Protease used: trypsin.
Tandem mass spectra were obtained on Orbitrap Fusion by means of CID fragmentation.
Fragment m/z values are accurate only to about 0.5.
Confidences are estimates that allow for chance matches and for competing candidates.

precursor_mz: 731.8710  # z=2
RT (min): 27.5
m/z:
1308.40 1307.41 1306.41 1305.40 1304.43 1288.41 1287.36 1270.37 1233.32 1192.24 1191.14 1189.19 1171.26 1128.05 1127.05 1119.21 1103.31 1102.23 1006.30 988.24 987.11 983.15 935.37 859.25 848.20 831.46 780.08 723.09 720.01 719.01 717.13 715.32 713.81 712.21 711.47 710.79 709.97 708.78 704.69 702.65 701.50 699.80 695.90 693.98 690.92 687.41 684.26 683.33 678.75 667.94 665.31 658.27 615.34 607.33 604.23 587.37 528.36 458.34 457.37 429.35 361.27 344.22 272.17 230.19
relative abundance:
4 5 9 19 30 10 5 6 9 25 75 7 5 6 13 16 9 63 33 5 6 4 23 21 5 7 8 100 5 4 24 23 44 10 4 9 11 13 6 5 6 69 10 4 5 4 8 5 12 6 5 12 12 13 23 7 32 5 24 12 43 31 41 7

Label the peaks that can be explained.
y3 +SVR at 361.27 | y5 +QD at 604.23 | y7 +DE at 848.20 | y8 +S at 935.37 | y9 +A at 1006.30 | b1 +(tmt)-N at 344.22 | b2 +L at 457.37 | b3 +A at 528.36 | b4 +S at 615.34 | b6 +DE at 859.25 | b10 at 1288.41 | y6-H2O at 715.32 | b5-H2O at 712.21 | a2 at 429.35 | precursor-H2O 2+ at 723.09

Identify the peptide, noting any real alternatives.
(tmt)-NLASDEQDSVR
Certainty: very high, 99%